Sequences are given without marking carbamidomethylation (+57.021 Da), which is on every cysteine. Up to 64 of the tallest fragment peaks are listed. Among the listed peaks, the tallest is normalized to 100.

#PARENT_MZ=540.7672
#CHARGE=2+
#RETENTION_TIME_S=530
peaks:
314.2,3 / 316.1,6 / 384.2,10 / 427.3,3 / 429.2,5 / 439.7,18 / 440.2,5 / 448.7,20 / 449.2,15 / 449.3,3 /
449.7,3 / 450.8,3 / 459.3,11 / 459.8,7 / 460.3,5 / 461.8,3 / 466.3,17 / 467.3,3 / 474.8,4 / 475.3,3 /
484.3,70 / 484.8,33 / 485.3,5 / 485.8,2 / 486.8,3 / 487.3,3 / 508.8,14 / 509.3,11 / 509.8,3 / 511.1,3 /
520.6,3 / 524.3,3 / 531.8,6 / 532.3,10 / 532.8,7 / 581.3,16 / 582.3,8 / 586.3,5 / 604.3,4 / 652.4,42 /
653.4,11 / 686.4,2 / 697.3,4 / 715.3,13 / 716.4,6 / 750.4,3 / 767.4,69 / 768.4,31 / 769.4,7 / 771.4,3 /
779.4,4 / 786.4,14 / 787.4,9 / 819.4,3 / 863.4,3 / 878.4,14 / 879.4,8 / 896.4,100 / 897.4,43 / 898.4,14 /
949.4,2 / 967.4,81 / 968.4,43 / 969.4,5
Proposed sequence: IAEDADRKY
Probability correct: 99%
Elemental formula: C46H73N13O17
Monoisotopic mass: 1079.5247 Da
Bond coverage: 7 of 8
From protein: Tropomyosin alpha-1 chain (TPM1, P09493)
Position in protein: 154-162
Protein's organism: Homo sapiens
Residues the ladder does not order: K8-Y9
Annotation: b3 314.2, y6(2+) 384.2, b4 429.2, y7-H2O(2+) 439.7, y7(2+) 448.7, y3-NH3 449.3, y3 466.3, y3 isotope 467.3, y8(2+) 484.3, parent-H2O(2+) 531.8, y4 581.3, y4 isotope 582.3, y5 652.4, y5 isotope 653.4, y6-NH3 750.4, y6 767.4, y6 isotope 768.4, b7 771.4, y7-H2O 878.4, y7 896.4, y7 isotope 897.4, y8-H2O 949.4, y8 967.4, y8 isotope 968.4

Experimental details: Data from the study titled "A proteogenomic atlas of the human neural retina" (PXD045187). This one is from Homo sapiens. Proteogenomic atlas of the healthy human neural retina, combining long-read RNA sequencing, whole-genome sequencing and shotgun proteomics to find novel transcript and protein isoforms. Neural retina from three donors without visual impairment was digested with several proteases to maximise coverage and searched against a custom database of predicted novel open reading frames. Sample conditions: material: neural retina; clinical group: healthy (no visual impairment). enzyme=chymotrypsin. Analysis was carried out on timsTOF Pro 2. The fragment scans are low resolution (about ±0.5 m/z).